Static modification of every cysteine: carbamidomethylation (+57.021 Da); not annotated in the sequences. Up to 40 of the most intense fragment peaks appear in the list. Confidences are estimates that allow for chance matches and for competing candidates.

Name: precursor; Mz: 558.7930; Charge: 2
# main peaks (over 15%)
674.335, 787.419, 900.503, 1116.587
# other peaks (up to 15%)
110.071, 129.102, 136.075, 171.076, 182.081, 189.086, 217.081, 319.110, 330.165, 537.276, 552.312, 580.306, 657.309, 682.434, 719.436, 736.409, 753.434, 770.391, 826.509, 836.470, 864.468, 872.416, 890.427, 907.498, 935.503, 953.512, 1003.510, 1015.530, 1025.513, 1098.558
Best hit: TDILHRQAY (99%)
Molecular formula: C49H77N15O15; Calculated mass: 1115.5724 Da; Precursor mass error: -0.8 ppm; Share of listed intensity explained: 52%; Neutral mass: 1115.571 Da; Order taken from the database: none
Annotation: 110.071 [immonium H], 136.075 [immonium Y], 182.081 [y1+], 189.086 [a2+], 217.081 [b2+], 330.165 [b3+], 537.276 [y4+], 552.312 [a5+], 580.306 [b5+], 657.309 [y5-NH3+], 674.335 [y5+], 736.409 [b6+], 770.391 [y6-NH3+], 787.419 [y6+], 836.470 [a7+], 864.468 [b7+], 900.503 [y7+], 935.503 [b8+], 1015.530 [y8+]

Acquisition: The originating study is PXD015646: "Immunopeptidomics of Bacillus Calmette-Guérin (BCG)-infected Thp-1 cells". Recorded for this sample: organism: Homo sapiens infected with Mycobacterium bovis BCG; strain: THP-1; material: macrophage-like cells (PMA-differentiated); treatment: infection with BCG-GFP; extract: HLA class I-bound peptides (W6/32 immunoprecipitation); fraction: pooled even HPLC fractions. Protease digestion: not performed. MS/MS acquired on Orbitrap Fusion Lumos.